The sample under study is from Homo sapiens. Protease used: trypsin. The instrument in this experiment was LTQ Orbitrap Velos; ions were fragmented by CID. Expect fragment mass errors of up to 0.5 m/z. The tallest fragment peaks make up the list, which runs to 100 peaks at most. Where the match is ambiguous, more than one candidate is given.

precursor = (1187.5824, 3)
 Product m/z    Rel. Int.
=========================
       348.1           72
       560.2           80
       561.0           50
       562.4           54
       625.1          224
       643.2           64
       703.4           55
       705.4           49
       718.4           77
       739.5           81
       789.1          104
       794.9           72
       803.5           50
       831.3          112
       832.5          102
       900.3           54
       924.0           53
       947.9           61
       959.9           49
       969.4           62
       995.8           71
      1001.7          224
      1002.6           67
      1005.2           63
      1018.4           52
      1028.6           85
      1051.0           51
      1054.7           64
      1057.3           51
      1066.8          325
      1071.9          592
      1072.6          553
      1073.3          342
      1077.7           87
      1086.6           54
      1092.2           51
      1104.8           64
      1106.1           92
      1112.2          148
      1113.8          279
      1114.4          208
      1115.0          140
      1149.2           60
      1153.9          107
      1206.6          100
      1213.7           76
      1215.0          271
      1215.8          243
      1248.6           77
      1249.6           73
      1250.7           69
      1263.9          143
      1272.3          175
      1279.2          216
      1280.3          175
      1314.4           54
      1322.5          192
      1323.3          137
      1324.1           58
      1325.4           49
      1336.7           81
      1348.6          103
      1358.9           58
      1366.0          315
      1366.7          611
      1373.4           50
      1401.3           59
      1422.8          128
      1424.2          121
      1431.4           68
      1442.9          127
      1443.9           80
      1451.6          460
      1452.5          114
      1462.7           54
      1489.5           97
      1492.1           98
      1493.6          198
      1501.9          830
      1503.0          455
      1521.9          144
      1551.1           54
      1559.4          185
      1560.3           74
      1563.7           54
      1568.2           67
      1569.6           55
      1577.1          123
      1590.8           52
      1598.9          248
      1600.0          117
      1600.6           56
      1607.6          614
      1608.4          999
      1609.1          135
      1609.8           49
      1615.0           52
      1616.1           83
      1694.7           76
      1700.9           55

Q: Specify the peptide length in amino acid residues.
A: Residues: 33.

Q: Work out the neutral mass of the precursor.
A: 3559.725 Da, where the mass equals 3 times (m/z − 1.00728).

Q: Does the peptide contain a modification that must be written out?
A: Yes. Modification(s): cyclisation to pyroglutamate on the N-terminus.

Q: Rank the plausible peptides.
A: [Gln->pyro-Glu]-QVHPDTGISSKAMGIMNSFVNDIFERIAGEASR
Conf.: 99%

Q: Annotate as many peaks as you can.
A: 348.1 -> b3+, 560.2 -> b5+, 625.1 -> y11++, 643.2 -> b6-H2O+, 703.4 -> y7+, 718.4 -> b7+, 739.5 -> y13++, 789.1 -> y14++, 831.3 -> b8+, 900.3 -> b9-H2O+, 1028.6 -> y18++, 1071.9 -> y30+++, 1113.8 -> y20++, 1213.7 -> b23++, 1215.0 -> y22++, 1248.6 -> y11+, 1249.6 -> y11+ M+1, 1322.5 -> y24++, 1366.0 -> y25++, 1521.9 -> b28++, 1607.6 -> y30++, 1615.0 -> b30++

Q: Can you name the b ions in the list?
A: b3, b5, b7, b8, b23, b28 and b30.

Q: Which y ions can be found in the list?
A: y7, y11, y13, y14, y18, y20, y22, y24, y25 and y30.

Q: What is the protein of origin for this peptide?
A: Histone H2B type 1-D (H2BC5, P58876), residues 48 to 80; it is shared, with other genes numbering 11.

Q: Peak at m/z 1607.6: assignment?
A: mz=1607.6; ion=y30++; description=the last 30 residues (PDTGISSKAMGIMNSFVNDIFERIAGEASR), charge 2+